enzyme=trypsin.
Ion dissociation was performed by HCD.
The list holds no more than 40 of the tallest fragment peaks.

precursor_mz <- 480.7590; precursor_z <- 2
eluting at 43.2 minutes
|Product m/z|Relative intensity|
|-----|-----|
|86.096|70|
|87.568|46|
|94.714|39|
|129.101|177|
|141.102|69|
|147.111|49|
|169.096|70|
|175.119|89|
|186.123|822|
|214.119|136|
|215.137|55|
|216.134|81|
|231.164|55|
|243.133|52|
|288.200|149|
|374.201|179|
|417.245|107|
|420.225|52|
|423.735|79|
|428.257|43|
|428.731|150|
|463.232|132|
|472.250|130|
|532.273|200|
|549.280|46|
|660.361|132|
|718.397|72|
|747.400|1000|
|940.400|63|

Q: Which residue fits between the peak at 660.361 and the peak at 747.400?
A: Here the gap is 87.039, a match for serine (S) with its residue mass of 87.032.

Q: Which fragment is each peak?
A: immonium L/I at 86.096, y1 at 175.119, a2 at 186.123, b2 at 214.119, int. EL-CO at 215.137, int. SK at 216.134, int. EL at 243.133, y2 at 288.200, y6++ at 374.201, y3 at 417.245, y7++ at 423.735, precursor-NH3++ at 472.250, y4 at 532.273, y5 at 660.361, y6 at 747.400

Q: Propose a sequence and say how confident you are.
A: NVSKDELR, confident

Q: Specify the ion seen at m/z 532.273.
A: The peak at m/z 532.273 is y4: the last 4 residues (DELR), charge 1+.

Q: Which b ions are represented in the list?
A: b2.

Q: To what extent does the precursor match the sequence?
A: Referenced to the computed m/z of 480.7591, the error is -0.2 ppm.